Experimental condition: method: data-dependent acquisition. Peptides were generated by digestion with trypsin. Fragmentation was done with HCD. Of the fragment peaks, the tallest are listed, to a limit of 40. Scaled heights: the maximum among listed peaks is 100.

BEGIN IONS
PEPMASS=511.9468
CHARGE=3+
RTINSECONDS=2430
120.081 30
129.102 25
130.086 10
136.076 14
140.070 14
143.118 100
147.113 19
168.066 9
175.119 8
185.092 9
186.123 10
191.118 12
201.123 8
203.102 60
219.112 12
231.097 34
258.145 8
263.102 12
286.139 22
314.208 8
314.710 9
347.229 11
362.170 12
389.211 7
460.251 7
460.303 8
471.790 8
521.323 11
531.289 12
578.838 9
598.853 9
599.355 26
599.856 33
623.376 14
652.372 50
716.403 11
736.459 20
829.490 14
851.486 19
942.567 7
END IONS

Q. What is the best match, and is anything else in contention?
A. TEFDVILK[Carbamidomethyl]AAGANK, high, 90%

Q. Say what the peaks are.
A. 120.081 [immonium F] | 129.102 [y_1-H2O] | 130.086 [y_1-NH3] | 147.113 [y_1] | 203.102 [a_2] | 231.097 [b_2] | 263.102 [int(FD)] | 362.170 [int(FDV)] | 389.211 [y_4] | 460.251 [y_5] | 471.790 [y_9²⁺] | 521.323 [y_10²⁺] | 531.289 [y_6] | 578.838 [y_11²⁺] | 652.372 [y_12²⁺] | 716.403 [y_7] | 829.490 [y_8] | 942.567 [y_9]